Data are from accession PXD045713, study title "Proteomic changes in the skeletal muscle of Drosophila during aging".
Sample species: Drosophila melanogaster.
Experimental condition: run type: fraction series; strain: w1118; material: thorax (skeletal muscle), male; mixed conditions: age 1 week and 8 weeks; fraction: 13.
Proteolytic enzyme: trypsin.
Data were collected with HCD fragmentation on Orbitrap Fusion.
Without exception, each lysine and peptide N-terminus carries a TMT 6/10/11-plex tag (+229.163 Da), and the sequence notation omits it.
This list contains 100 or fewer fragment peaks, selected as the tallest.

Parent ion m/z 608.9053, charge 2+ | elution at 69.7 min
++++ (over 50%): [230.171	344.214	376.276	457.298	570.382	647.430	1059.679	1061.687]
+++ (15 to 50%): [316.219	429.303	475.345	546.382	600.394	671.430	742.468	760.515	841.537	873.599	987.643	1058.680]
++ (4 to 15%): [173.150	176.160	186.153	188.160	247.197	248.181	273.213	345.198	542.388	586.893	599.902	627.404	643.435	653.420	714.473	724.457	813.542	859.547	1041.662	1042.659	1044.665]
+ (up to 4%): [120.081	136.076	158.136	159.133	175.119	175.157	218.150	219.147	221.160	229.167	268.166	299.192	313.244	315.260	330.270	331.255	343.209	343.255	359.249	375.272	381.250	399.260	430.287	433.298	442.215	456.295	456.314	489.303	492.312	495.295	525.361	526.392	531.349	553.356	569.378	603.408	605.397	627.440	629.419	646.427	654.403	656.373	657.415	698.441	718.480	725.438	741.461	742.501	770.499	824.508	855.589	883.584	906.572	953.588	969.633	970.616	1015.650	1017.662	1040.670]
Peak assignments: 376.276 -> y1, 475.345 -> y2, 546.382 -> y3, 647.430 -> y4, 760.515 -> y5, 873.599 -> y6, 344.214 -> b1, 457.298 -> b2, 570.382 -> b3, 671.430 -> b4, 742.468 -> b5, 841.537 -> b6, 359.249 -> y1-NH3, 629.419 -> y4-H2O, 742.501 -> y5-H2O, 855.589 -> y6-H2O, 553.356 -> b3-NH3, 653.420 -> b4-H2O, 654.403 -> b4-NH3, 724.457 -> b5-H2O, 725.438 -> b5-NH3, 824.508 -> b6-NH3, 316.219 -> a1, 429.303 -> a2, 542.388 -> a3, 643.435 -> a4, 714.473 -> a5, 813.542 -> a6, 599.902 -> parent-H2O++, 600.394 -> parent-NH3++, 399.260 -> int. LLTA, 230.171 -> tag ion
Peptide: NLLTAVK (confidence 99%)
PTMs: only the fixed ones
Formula: C50[13C]8H103N11[15N]2O14
Precursor error: +0.3 ppm
Share of listed intensity explained: 75%
Cleavages seen: 6 of 6
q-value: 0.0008
Protein: 116 kDa U5 small nuclear ribonucleoprotein component (Dmel\CG4849, Q9VAX8)